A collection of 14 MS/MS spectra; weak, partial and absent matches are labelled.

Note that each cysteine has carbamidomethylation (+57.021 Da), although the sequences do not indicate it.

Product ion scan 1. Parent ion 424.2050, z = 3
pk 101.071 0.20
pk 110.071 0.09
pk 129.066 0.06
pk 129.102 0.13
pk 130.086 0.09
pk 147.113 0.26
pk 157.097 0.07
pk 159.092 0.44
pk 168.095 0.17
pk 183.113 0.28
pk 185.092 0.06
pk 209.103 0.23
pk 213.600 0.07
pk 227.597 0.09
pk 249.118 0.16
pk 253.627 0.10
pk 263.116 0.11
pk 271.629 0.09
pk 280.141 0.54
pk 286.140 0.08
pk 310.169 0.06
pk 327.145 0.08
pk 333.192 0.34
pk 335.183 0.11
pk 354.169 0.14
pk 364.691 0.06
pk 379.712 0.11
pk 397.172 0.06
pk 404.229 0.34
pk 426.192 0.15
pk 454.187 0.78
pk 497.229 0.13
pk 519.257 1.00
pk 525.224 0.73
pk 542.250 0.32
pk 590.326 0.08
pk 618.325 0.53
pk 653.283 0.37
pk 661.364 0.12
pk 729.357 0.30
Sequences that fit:
  [Carbamyl]-AHAMAQVDAWK (99%)
Error: +0.6 ppm
Interpreted peaks: 101.071 immonium Q, 110.071 immonium H, 129.102 y(1)-18, 130.086 y(1)-17, 147.113 y(1), 159.092 immonium W, 209.103 internal-HA, 227.597 b(4)^2, 263.116 b(5)^2, 286.140 internal-VDA, 327.145 b(6)^2, 333.192 y(2), 364.691 y(6)-18^2, 404.229 y(3), 426.192 a(4), 454.187 b(4), 497.229 a(5), 519.257 y(4), 525.224 b(5), 618.325 y(5), 653.283 b(6), 729.357 y(6)-17

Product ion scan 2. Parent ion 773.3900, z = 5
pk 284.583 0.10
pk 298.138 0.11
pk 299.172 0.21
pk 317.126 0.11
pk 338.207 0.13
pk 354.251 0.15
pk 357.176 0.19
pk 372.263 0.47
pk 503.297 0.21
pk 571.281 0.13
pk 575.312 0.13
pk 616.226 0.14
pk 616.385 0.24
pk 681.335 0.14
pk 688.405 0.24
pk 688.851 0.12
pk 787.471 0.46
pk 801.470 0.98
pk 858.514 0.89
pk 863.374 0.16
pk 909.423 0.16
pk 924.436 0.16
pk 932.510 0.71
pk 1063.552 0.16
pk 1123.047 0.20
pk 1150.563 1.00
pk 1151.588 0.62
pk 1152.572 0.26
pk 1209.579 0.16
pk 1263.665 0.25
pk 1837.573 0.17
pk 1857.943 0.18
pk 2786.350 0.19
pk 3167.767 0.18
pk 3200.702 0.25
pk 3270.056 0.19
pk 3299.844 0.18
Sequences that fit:
  EIIQ[Deamidated]DVTLHDLDVANARPQGGQDILSMMGQLMKPK (20%)
  EIIQDVTLHDLDVANARPQGGQDILSMMGQLMKPK selected as M+1 (15%)
  EIIQDVTLHDLDVAN[Deamidated]ARPQGGQDILSMMGQLMKPK (10%)
  EIIQDVTLHDLDVANARPQGGQ[Deamidated]DILSMMGQLMKPK (10%)
Interpreted peaks (first sequence): 299.172 internal-GQL, 338.207 b(3)-18, 354.251 y(3)-18, 357.176 internal-QDI, 372.263 y(3), 503.297 y(4), 616.385 y(5), 681.335 b(6)-18, 801.470 y(7), 932.510 y(8), 1063.552 y(9), 1150.563 y(10), 1263.665 y(11)

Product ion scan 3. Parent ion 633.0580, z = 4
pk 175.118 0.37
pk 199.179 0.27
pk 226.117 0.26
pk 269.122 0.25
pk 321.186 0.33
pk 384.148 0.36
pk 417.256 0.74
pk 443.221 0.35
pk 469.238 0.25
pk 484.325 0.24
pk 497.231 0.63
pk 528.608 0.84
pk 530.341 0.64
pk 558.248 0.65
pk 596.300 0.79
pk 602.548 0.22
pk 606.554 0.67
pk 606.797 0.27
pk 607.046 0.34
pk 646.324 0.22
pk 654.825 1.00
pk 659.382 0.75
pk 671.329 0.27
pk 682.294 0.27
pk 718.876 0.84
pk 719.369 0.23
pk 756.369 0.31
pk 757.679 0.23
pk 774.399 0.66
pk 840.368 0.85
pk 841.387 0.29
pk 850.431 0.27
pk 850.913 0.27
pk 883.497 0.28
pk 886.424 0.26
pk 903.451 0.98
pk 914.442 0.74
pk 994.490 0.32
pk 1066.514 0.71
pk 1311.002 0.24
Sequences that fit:
  NMQDLVEDFKNKYEDEINKR selected as M+1 (90%)
Taxon: Homo sapiens
Interpreted peaks: 175.118 y(1), 321.186 y(5)-18^2, 417.256 y(3), 443.221 y(7)-18^2, 528.608 y(12)^3, 530.341 y(4), 654.825 y(10)^2, 659.382 y(5), 718.876 y(11)^2, 886.424 y(7)-17, 903.451 y(7), 914.442 y(14)^2, 1066.514 y(8)

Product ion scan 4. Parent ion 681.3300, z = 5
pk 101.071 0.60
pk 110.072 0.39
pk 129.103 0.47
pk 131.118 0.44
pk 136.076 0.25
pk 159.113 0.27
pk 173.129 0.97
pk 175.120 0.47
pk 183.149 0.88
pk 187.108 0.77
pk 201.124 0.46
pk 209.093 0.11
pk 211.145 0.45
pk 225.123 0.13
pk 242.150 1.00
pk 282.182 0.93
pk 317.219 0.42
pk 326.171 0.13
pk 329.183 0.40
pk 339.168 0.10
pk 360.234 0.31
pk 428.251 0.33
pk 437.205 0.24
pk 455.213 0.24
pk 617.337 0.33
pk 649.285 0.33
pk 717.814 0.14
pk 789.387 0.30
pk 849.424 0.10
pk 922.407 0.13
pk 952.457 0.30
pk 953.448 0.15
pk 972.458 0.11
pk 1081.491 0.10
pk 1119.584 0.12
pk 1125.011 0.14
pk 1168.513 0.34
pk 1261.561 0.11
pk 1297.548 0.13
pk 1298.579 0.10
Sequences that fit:
  VSIQPLDETAVTDKENNLHESEYGDQEGKR selected as M+1 (90%)
Taxon: Homo sapiens
Interpreted peaks: 101.071 immonium Q, 110.072 immonium H, 136.076 immonium Y, 159.113 a(2), 173.129 internal-SI-28, 175.120 y(1), 183.149 internal-PL-28, 187.108 b(2), 201.124 internal-SI, 211.145 internal-PL, 242.150 internal-IQ, 282.182 b(3)-18, 326.171 internal-PLD, 329.183 internal-SIQ, 360.234 y(3), 428.251 b(4), 455.213 internal-PLDE, 617.337 y(5), 649.285 y(11)^2, 717.814 y(12)^2, 789.387 y(7), 952.457 y(8), 1081.491 y(9), 1125.011 y(19)^2, 1168.513 y(10), 1297.548 y(11)

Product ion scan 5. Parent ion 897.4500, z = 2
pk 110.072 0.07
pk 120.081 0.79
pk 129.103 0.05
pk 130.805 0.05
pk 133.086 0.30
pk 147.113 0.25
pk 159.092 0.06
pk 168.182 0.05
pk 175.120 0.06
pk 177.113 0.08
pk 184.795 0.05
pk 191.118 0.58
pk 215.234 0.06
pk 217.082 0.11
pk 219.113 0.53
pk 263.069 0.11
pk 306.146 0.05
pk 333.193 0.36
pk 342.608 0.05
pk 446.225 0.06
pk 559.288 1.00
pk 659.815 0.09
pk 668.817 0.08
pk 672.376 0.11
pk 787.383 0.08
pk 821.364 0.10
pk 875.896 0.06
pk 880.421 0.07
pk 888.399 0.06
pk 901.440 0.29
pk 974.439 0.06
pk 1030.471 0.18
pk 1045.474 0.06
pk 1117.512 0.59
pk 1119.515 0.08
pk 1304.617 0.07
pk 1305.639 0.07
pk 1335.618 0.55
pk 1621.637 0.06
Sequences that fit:
  [Acetyl]-LFRFASENDLPEWK (99%)
Error: +3.9 ppm | Taxon: Homo sapiens
Interpreted peaks: 120.081 immonium F, 129.103 y(1)-18, 147.113 y(1), 159.092 immonium W, 191.118 internal-FA-28, 217.082 internal-SE, 219.113 internal-FA, 306.146 internal-FAS, 333.193 y(2), 559.288 y(4), 672.376 y(5), 901.440 y(7), 1030.471 y(8), 1117.512 y(9), 1335.618 y(11)

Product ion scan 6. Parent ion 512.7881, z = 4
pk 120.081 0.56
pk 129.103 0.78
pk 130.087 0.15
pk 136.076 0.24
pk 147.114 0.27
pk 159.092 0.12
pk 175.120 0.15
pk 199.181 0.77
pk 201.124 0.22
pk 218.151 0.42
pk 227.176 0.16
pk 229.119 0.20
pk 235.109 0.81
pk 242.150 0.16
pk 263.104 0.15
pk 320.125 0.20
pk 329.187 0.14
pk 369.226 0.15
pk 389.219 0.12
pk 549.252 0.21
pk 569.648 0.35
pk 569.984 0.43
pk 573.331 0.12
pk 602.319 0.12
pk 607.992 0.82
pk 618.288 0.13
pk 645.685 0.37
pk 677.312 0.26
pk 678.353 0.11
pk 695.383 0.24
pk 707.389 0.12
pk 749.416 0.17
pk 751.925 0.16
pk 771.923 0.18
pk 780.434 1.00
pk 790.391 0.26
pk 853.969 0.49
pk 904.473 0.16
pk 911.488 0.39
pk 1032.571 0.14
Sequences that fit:
  IIDFGLARRYNPN[Deamidated]EKLK (60%)
  IIDFGLARRYN[Deamidated]PNEKLK (30%)
Taxon: Homo sapiens
Interpreted peaks (first sequence): 120.081 immonium F, 129.103 y(1)-18, 130.087 y(1)-17, 136.076 immonium Y, 147.114 y(1), 199.181 a(2), 201.124 internal-ID-28, 227.176 b(2), 229.119 internal-ID, 235.109 internal-DF-28, 242.150 internal-GLA, 263.104 internal-DF, 320.125 internal-DFG, 389.219 internal-FGLA, 569.648 y(14)^3, 569.984 y(14)^3 M+1, 607.992 y(15)^3, 645.685 y(16)^3, 695.383 y(11)^2, 751.925 y(12)^2, 771.923 y(13)-17^2, 780.434 y(13)^2, 853.969 y(14)^2, 911.488 y(15)^2

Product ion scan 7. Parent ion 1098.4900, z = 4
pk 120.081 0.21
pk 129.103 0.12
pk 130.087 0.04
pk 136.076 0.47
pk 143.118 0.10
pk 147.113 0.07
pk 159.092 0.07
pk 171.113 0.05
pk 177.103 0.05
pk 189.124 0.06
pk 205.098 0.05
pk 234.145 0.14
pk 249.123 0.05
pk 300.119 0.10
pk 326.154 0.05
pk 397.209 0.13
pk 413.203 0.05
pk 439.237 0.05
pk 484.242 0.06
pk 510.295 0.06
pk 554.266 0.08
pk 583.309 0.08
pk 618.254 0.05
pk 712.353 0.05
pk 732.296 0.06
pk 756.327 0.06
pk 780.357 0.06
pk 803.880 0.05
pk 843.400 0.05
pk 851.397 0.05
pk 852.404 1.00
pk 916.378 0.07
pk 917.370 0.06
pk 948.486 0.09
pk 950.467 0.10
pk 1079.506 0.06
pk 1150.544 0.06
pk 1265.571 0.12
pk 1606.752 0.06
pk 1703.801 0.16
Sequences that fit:
  GFYPSDIAVEWESSGQPEN[Deamidated]NYNTTPPMLDSDGSFFLYSK (20%)
  GFYPSDIAVEWESSGQPENN[Deamidated]YNTTPPMLDSDGSFFLYSK (20%)
  GFYPSDIAVEWESSGQPENNYN[Deamidated]TTPPMLDSDGSFFLYSK (20%)
  GFYPSDIAVEWESSGQ[Deamidated]PENNYNTTPPMLDSDGSFFLYSK (10%)
Interpreted peaks (first sequence): 120.081 immonium F, 129.103 y(1)-18, 130.087 y(1)-17, 136.076 immonium Y, 143.118 internal-AV-28, 147.113 y(1), 159.092 immonium W, 171.113 internal-AV, 177.103 a(2), 205.098 b(2), 234.145 y(2), 300.119 internal-PSD, 326.154 internal-PPM, 397.209 y(3), 413.203 internal-PSDI, 439.237 internal-PPML, 484.242 internal-PSDIA, 510.295 y(4), 554.266 internal-PPMLD, 583.309 internal-PSDIAV, 780.357 b(7), 803.880 y(14)^2, 843.400 y(15)-18^2, 851.397 b(8), 852.404 y(15)^2, 948.486 y(8), 950.467 b(9), 1079.506 b(10), 1150.544 y(10), 1606.752 y(14), 1703.801 y(15)

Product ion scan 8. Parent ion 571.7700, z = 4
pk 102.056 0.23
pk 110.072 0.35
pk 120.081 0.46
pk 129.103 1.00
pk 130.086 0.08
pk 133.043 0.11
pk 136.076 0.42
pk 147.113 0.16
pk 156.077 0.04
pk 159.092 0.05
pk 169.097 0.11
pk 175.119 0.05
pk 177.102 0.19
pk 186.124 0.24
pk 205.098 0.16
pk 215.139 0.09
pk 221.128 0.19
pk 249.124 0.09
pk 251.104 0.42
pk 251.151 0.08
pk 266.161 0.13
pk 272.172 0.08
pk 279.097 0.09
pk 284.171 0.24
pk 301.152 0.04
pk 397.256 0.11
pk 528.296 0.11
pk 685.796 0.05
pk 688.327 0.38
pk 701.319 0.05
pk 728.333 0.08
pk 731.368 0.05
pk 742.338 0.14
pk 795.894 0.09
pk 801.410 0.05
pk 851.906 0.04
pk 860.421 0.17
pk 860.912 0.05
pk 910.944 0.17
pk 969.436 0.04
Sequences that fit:
  GKN[Deamidated]YTEEEDRFLICMLHK (90%)
Error: -6.8 ppm
Interpreted peaks: 102.056 immonium E, 110.072 immonium H, 120.081 immonium F, 129.103 y(1)-18, 130.086 y(1)-17, 133.043 immonium C(cam), 136.076 immonium Y, 147.113 y(1), 169.097 b(2)-17, 186.124 b(2), 251.104 internal-N[Deamidated]Y-28, 251.151 internal-LH, 266.161 y(2)-18, 279.097 internal-N[Deamidated]Y, 284.171 y(2), 301.152 b(3), 397.256 y(3), 528.296 y(4), 685.796 b(11)^2, 688.327 y(5), 731.368 y(11)^2, 742.338 b(12)^2, 795.894 y(12)^2, 801.410 y(6), 851.906 y(13)-17^2, 860.421 y(13)^2, 910.944 y(14)^2

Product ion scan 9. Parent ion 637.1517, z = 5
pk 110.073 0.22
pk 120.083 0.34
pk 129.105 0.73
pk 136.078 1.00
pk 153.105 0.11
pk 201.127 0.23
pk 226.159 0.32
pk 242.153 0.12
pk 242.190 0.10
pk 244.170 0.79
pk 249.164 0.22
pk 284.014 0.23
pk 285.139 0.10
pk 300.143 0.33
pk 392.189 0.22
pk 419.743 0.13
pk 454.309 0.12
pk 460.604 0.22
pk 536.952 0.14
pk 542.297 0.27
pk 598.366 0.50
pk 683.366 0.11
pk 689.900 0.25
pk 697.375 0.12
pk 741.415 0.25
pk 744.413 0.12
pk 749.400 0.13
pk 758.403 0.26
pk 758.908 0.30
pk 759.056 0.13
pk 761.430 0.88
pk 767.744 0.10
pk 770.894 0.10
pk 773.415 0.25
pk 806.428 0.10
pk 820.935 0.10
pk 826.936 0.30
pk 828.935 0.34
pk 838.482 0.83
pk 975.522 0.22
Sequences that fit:
  KLQLDYVDLYLLHFPMALK[Acetyl]PGETPLPK (90%)
Error: -2.4 ppm | Taxon: Homo sapiens
Interpreted peaks: 110.073 immonium H, 120.083 immonium F, 129.105 y(1)-18, 136.078 immonium Y, 226.159 y(2)-18, 242.153 internal-LQ, 242.190 b(2), 244.170 y(2), 285.139 internal-HF, 300.143 internal-PMA, 392.189 internal-LDY, 419.743 y(8)^2, 454.309 y(4), 598.366 b(5), 741.415 y(7), 744.413 b(6)-17, 761.430 b(6), 838.482 y(8), 975.522 b(8)

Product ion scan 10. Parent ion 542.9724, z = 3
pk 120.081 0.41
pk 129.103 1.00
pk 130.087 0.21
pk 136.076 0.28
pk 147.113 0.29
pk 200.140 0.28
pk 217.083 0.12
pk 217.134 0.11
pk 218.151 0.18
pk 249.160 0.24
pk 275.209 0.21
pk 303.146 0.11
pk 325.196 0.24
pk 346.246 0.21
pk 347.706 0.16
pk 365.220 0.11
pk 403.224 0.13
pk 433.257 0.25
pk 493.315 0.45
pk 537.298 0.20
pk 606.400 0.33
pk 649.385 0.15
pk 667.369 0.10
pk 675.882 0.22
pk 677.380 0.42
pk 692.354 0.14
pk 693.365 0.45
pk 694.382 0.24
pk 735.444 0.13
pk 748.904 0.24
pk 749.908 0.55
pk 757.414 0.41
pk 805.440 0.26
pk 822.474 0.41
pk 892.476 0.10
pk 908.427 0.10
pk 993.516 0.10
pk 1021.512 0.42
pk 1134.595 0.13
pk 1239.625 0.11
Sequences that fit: not identified

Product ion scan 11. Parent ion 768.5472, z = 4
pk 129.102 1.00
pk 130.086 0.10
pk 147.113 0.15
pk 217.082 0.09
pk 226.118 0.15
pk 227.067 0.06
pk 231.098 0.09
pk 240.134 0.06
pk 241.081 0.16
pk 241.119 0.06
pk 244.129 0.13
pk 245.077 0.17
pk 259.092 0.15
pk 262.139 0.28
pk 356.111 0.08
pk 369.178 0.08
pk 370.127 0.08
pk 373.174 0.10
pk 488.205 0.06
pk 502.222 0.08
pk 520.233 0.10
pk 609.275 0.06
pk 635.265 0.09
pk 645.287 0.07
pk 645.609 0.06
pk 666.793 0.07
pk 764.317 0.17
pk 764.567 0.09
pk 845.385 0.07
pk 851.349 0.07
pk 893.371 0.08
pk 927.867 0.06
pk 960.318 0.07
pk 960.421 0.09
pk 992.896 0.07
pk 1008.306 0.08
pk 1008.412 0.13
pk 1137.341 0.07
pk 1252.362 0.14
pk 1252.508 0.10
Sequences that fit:
  KEEEEAEDKEDDEDKDEDEEDEEDK (60%)
Interpreted peaks: 129.102 y(1)-18, 130.086 y(1)-17, 147.113 y(1), 240.134 b(2)-18, 241.119 b(2)-17, 244.129 y(2)-18, 262.139 y(2), 369.178 b(3)-18, 373.174 y(3)-18, 502.222 y(4)-18, 520.233 y(4)

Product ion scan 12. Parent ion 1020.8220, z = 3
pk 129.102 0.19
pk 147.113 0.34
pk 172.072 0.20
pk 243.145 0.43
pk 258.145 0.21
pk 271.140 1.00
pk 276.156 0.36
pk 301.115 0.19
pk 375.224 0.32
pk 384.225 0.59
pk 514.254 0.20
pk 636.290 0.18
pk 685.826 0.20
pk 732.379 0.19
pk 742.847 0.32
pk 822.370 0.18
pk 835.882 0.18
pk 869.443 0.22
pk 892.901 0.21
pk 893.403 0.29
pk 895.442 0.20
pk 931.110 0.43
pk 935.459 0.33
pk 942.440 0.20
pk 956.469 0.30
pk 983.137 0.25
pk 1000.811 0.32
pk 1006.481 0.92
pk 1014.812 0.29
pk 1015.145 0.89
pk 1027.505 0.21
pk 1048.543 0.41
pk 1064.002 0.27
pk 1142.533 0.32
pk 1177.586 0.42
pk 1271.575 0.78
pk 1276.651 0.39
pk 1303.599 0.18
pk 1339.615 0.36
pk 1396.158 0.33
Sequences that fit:
  [Carbamyl]-AGVLADDHLIEVNGENVEDASHEEVVEK (99%)
Error: +4.0 ppm
Interpreted peaks: 129.102 y(1)-18, 147.113 y(1), 172.072 b(2), 243.145 a(3), 258.145 y(2)-18, 271.140 b(3), 276.156 y(2), 301.115 internal-NGE, 375.224 y(3), 384.225 b(4), 514.254 y(9)^2, 636.290 y(11)^2, 685.826 y(12)^2, 732.379 y(6), 742.847 y(13)^2, 822.370 b(8), 835.882 y(15)^2, 869.443 y(7), 892.901 y(16)^2, 893.403 y(16)^2 M+1, 895.442 b(17)^2, 935.459 b(9), 942.440 y(17)^2, 956.469 y(8), 1014.812 precursor-18^3, 1015.145 precursor-17^3, 1027.505 y(9), 1048.543 b(10), 1142.533 y(10), 1177.586 b(11), 1271.575 y(11), 1276.651 b(12), 1303.599 y(23)^2

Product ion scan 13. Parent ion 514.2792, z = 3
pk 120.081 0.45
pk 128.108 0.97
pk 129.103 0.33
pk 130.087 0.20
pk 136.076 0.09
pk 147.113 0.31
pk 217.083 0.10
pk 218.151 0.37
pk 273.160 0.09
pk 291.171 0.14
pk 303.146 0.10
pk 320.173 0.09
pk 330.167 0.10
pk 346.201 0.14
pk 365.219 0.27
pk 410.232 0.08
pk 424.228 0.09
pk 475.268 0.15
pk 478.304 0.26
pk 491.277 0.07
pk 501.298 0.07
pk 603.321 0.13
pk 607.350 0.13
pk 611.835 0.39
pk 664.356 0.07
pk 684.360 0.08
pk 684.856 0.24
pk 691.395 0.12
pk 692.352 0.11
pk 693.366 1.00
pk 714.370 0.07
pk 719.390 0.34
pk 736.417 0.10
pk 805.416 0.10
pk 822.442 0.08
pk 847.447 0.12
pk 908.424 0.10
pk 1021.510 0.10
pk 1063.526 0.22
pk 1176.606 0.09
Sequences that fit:
  [Acetyl]-LYRPFQSELFAK (99%)
Error: +4.7 ppm | Taxon: Homo sapiens
Interpreted peaks: 120.081 immonium F, 128.108 a(1), 129.103 y(1)-18, 130.087 y(1)-17, 136.076 immonium Y, 147.113 y(1), 217.083 internal-SE, 218.151 y(2), 291.171 a(2), 320.173 internal-YR, 330.167 internal-SEL, 365.219 y(3), 424.228 b(6)^2, 475.268 b(3), 478.304 y(4), 603.321 y(10)-17^2, 607.350 y(5), 611.835 y(10)^2, 684.360 y(11)-18^2, 684.856 y(11)-17^2, 691.395 a(5), 693.366 y(11)^2, 719.390 b(5), 805.416 y(7)-17, 822.442 y(7), 847.447 b(6), 1063.526 b(8), 1176.606 b(9)

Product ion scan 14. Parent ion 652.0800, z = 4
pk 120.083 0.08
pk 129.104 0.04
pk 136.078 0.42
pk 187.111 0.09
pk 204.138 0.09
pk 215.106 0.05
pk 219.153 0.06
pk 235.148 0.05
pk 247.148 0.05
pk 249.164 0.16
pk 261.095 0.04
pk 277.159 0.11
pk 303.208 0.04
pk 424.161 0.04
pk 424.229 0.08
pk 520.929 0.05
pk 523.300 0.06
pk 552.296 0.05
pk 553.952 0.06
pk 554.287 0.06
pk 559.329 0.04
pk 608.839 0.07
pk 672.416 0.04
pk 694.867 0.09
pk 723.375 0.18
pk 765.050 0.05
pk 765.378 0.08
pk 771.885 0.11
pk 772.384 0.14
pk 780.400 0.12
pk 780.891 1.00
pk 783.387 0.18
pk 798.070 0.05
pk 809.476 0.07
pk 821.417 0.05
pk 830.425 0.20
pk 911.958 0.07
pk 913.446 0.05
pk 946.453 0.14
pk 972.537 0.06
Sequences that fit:
  LYFVMEYVNGGDLMYHIQQVGK selected as M+1 (90%)
Interpreted peaks: 120.083 immonium F, 129.104 y(1)-18, 136.078 immonium Y, 187.111 y(2)-17, 204.138 y(2), 219.153 internal-FV-28, 247.148 internal-FV, 249.164 a(2), 261.095 internal-ME, 277.159 b(2), 303.208 y(3), 424.161 internal-MEY, 424.229 b(3), 523.300 b(4), 552.296 y(9)^2, 559.329 y(5), 608.839 y(10)^2, 672.416 y(6), 694.867 y(12)^2, 723.375 y(13)^2, 765.378 b(6)-18, 771.885 y(14)-17^2, 772.384 y(14)-17^2 M+1, 780.400 y(14)^2, 783.387 b(6), 809.476 y(7), 821.417 y(15)-17^2, 946.453 b(7), 972.537 y(8)

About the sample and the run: The analysed material came from Homo sapiens. The sample was digested using trypsin. Precursors were fragmented using HCD.